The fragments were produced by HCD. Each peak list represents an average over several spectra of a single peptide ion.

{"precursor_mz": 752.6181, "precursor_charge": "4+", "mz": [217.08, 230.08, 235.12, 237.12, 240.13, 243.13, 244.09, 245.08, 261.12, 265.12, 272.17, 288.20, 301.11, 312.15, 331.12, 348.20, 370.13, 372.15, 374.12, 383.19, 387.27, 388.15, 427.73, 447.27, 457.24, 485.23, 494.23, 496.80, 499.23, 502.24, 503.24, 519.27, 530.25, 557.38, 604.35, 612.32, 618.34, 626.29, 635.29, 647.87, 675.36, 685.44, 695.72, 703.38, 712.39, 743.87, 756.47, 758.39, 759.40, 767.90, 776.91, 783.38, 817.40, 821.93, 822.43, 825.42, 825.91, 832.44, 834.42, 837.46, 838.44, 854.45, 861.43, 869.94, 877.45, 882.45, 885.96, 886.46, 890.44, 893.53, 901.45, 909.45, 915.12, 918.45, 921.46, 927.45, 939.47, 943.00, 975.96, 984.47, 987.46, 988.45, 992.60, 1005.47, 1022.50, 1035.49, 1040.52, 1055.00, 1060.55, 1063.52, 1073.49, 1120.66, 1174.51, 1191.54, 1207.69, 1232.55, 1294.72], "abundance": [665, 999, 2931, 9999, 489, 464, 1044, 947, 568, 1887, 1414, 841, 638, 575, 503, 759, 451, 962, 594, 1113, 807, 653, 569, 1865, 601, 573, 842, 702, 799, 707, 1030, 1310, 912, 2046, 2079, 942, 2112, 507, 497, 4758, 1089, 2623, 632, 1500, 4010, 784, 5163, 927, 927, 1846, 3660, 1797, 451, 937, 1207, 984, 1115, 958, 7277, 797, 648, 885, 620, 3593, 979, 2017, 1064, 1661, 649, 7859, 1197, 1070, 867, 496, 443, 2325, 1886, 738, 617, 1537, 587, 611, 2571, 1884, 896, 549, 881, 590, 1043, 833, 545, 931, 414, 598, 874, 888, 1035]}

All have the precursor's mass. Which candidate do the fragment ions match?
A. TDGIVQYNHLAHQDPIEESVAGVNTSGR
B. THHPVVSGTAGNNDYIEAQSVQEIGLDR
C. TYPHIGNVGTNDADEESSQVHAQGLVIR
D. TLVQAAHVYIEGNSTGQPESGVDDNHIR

Answer: C
Matched fragment ions of the b and y series: 3 for A, 3 for B, 30 for C and 1 for D.

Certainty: secure, 99%
Assignments: int. ES 217.08 | int. ND 230.08 | int. PH 235.12 | a(2) 237.12 | int. DE 245.08 | int. YP 261.12 | b(2) 265.12 | y(2) 288.20 | int. NDA 301.11 | int. TND 331.12 | int. PHI 348.20 | int. DEE 374.12 | b(7)-H2O^2 383.19 | y(3) 387.27 | int. GTND 388.15 | y(8)^2 447.27 | y(9)^2 496.80 | b(4) 499.23 | int. PHIGN 519.27 | y(5) 557.38 | y(11)^2 604.35 | b(5) 612.32 | int. PHIGNV 618.34 | b(12)-H2O^2 626.29 | b(12)^2 635.29 | y(12)^2 647.87 | y(6) 685.44 | y(13)-H2O^2 703.38 | y(13)^2 712.39 | y(7) 756.47 | y(14)-H2O^2 767.90 | y(14)^2 776.91 | b(7) 783.38 | y(15)-H2O^2 825.42 | y(15)-NH3^2 825.91 | y(15)^2 834.42 | a(8) 854.45 | y(16)-NH3^2 861.43 | y(16)^2 869.94 | b(8) 882.45 | y(8) 893.53 | y(26)^3 915.12 | y(17)-H2O^2 918.45 | b(9)-H2O 921.46 | y(17)^2 927.45 | b(9) 939.47 | y(18)-NH3^2 975.96 | y(18)^2 984.47 | y(9) 992.60 | b(10)-H2O 1022.50 | b(10) 1040.52 | y(20)-NH3^2 1055.00 | y(20)^2 1063.52 | y(10) 1120.66 | y(11) 1207.69 | y(12) 1294.72